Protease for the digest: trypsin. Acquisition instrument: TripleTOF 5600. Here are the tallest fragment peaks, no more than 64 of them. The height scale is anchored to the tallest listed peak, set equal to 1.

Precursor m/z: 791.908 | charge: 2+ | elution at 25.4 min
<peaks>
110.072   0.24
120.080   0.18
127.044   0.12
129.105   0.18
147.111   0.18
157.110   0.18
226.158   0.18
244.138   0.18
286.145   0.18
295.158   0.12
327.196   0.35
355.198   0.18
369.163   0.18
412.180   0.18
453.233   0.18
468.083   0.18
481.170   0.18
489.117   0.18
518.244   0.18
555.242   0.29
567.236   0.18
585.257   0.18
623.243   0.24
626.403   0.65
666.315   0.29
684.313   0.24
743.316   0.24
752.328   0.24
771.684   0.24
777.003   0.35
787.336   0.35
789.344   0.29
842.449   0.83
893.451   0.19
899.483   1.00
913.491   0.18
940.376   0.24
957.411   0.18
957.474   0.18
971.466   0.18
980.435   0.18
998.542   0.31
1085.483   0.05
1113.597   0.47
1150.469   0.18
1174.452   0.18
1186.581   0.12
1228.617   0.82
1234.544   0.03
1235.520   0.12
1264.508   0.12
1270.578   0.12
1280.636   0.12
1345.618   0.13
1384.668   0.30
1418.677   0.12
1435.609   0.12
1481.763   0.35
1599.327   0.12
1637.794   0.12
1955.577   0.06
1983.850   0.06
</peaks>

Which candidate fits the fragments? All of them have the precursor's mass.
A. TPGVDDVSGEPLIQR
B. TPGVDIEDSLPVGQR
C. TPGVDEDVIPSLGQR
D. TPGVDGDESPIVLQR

The answer is A, TPGVDDVSGEPLIQR.

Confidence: near certain, 99%
Interpreted peaks:
m/z 157.110: y1-H2O
m/z 355.198: b4
m/z 567.236: b6-H2O
m/z 585.257: b6
m/z 626.403: y5
m/z 666.315: b7-H2O
m/z 684.313: b7
m/z 899.483: y8
m/z 957.411: b10
m/z 1113.597: y10
m/z 1228.617: y11
m/z 1280.636: b13
m/z 1481.763: y14